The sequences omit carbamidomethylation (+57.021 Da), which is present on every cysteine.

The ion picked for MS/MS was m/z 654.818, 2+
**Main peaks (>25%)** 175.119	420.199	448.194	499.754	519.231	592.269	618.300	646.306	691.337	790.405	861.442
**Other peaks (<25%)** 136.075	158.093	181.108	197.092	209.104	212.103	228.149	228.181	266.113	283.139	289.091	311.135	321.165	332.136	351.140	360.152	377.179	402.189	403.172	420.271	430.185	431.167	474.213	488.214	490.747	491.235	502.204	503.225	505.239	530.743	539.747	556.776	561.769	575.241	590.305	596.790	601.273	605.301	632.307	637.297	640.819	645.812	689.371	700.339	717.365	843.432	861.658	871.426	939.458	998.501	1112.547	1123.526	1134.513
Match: [Formyl]-APNHAVVSQSDR, probability 85%; else anything else, probability 15%
Calculated monoisotopic mass: 1307.6218 Da; Intensity explained: 88%; Bond coverage: 10 of 11; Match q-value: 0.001; Observed mass: 1307.621 Da; Residues whose order the peaks leave open: S10-D11
Peak assignments: 158.093: y(1)-NH3, 175.119: y(1), 181.108: internal HA-CO, 197.092: b(2), 209.104: internal HA, 212.103: internal PN, 283.139: a(3), 311.135: b(3), 360.152: y(3)-NH3, 377.179: y(3), 420.199: a(4), 430.185: b(4)-H2O, 431.167: b(4)-NH3, 448.194: b(4), 488.214: y(4)-NH3, 490.747: y(9)-H2O 2+, 491.235: a(5), 499.754: y(9) 2+, 502.204: b(5)-NH3, 505.239: y(4), 519.231: b(5), 556.776: y(10) 2+, 575.241: y(5)-NH3, 590.305: a(6), 592.269: y(5), 596.790: y(11)-NH3 2+, 601.273: b(6)-NH3, 605.301: y(11) 2+, 618.300: b(6), 645.812: parent-H2O 2+, 646.306: parent-NH3 2+, 689.371: a(7), 691.337: y(6), 700.339: b(7)-NH3, 717.365: b(7), 790.405: y(7), 843.432: y(8)-H2O, 861.442: y(8), 998.501: y(9), 1112.547: y(10), 1134.513: b(11)

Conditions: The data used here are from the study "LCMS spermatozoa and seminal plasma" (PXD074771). Organism(s): Equus caballus. Experimental condition: material: spermatozoa (semen pellet). Protease used: trypsin. For these measurements the instrument was Q Exactive HF and fragmentation was done by HCD.